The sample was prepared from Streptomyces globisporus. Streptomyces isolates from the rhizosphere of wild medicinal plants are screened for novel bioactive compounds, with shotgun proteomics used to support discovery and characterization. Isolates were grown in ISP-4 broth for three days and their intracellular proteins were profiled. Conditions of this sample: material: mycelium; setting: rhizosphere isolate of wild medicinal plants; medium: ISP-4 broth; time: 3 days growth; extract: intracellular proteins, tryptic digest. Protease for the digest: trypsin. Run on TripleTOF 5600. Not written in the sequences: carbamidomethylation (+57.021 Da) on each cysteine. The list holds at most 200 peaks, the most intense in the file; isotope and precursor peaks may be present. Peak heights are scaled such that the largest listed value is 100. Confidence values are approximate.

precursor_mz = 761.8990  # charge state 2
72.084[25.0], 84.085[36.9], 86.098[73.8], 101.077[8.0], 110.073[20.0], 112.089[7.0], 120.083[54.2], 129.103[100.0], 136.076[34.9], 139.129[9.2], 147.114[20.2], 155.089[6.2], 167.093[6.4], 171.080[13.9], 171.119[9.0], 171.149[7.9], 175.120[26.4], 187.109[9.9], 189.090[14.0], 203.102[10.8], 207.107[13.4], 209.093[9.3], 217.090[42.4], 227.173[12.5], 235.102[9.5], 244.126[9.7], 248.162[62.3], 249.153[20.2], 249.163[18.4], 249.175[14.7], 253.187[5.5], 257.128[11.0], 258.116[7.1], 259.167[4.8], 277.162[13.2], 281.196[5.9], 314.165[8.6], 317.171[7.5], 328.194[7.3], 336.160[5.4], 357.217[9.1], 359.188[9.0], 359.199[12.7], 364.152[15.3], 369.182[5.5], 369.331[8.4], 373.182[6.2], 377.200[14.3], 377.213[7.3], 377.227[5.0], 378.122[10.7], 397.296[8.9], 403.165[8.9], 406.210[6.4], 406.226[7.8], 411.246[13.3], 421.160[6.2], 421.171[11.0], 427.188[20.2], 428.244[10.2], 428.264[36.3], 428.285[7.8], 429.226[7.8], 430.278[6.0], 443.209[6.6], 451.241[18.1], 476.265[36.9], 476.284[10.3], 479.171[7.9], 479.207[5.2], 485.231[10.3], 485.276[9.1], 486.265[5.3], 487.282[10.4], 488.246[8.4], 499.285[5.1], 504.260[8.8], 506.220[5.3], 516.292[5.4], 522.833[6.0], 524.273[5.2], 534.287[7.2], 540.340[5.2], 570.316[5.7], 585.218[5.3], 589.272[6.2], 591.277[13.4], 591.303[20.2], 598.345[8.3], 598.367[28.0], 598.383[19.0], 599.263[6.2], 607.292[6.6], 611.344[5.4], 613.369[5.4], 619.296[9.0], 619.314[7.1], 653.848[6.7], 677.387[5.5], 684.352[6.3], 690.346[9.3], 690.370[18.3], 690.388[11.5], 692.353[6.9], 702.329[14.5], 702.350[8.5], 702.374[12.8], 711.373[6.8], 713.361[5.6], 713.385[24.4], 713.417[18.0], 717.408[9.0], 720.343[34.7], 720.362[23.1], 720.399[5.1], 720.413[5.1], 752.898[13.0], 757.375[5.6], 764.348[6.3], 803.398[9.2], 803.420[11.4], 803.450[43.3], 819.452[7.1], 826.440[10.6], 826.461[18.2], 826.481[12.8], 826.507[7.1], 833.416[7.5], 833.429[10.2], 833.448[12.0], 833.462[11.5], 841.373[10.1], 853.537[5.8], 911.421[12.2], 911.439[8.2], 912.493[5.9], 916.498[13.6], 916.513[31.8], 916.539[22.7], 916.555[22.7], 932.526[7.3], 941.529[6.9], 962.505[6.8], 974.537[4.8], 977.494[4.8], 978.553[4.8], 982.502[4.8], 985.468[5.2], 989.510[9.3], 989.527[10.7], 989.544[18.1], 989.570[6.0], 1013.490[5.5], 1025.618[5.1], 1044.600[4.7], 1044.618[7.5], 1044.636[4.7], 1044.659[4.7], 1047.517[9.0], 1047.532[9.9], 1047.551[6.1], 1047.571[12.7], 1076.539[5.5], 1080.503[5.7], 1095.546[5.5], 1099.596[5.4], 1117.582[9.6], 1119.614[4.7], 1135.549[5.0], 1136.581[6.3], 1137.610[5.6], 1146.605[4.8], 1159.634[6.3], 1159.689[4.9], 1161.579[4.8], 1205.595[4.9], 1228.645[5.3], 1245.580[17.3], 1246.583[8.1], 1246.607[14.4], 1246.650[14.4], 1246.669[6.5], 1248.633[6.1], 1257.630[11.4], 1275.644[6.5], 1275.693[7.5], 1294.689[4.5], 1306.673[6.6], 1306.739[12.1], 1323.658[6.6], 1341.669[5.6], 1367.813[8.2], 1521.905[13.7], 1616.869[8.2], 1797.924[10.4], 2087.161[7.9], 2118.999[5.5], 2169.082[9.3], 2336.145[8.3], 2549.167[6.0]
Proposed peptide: TDFDKLIVDVETK (confident)
Formula: C68H111N15O24; Monoisotopic mass: 1521.7926 Da; Error: -6.0 ppm; Cleavages seen: 12 of 12; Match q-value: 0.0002; Organism: Streptomyces globisporus; Observed mass: 1521.783 Da; Residues whose order the peaks leave open: none
Marked peaks:
y1	147.114
y2	248.162
y3	377.200
y4	476.265
y5	591.303
y6	690.370
y7	803.450
y8	916.539
y9	1044.636
y11	1306.739
y12++	711.373
b3	364.152
b4	479.171
b6	720.362
b7	833.448
b8	932.526
b9	1047.532
b9++	524.273
b10	1146.605
b11	1275.644
y1-H2O	129.103
y3-H2O	359.188
y12-H2O++	702.374
b5-H2O	589.272
b6-H2O	702.350
b11-H2O	1257.630
a2	189.090
a3	336.160
precursor-H2O++	752.898
internal DKL	357.217
immonium V	72.084
immonium L/I	86.098
immonium F	120.083
y2 isotope	249.163